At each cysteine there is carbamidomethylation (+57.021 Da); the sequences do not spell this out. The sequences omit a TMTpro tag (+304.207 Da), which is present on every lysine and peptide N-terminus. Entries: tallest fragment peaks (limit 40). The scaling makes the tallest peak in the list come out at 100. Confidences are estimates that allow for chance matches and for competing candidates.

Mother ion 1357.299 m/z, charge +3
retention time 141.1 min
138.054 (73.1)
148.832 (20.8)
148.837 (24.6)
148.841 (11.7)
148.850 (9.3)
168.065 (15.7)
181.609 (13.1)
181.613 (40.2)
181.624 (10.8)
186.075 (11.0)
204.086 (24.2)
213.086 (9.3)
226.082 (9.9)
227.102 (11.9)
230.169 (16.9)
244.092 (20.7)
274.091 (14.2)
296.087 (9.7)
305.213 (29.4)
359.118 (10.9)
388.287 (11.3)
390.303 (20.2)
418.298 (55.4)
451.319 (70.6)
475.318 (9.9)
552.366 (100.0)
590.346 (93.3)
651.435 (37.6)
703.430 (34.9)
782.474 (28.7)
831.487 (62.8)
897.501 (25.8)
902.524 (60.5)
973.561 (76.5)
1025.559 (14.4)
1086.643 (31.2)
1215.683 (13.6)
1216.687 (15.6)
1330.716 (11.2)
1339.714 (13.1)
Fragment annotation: y1 +K = 451.32, y2 +T = 552.37, y3 +V = 651.44, y4 +M = 782.47, y5 +D = 897.50, y6 +Q = 1025.56, y9 +NSL = 1339.71, b1 +I = 418.30, b2 +G = 475.32, b3 +D = 590.35, b4 +L = 703.43, b5 +Q = 831.49, b6 +A = 902.52, b7 +A = 973.56, b8 +I = 1086.64, b9 +E = 1215.68, b10 +D = 1330.72, a1 = 390.30, int(EN-H2O) = 226.08, int(EN) = 244.09, int(DEN) = 359.12, cleaved tag = 305.21, b9 isotope = 1216.69
Suggested sequence: IGDLQAAIEDEM[Oxidation]ES[Phospho]DENEDLINSLQDMVTK 0.85; alternatively IGDLQAAIEDEM[Oxidation]ESDENEDLINS[Phospho]LQDMVTK 0.05
Chemical formula: C154[13C]14H276N37[15N]4O68PS2
Calculated mass: 4068.8930 Da
Intensity explained: 72%
Cleavages seen: 17 of 29
From protein: Unconventional myosin-XVIIIa (MYO18A, Q92614)
Residues: 1929-1958
Protein's organism: Homo sapiens
Observed mass: 4068.875 Da
Stretches of unproven order: E11-I21, N22-L24

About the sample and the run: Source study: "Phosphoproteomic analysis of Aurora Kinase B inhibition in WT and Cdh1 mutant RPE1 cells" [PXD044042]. The sample is from Homo sapiens. Sample conditions: strain: RPE1; material: cells; tmt mix: wild type and Cdh1 mutant, barasertib and untreated. The protease here was trypsin. Acquired on Orbitrap Eclipse with HCD.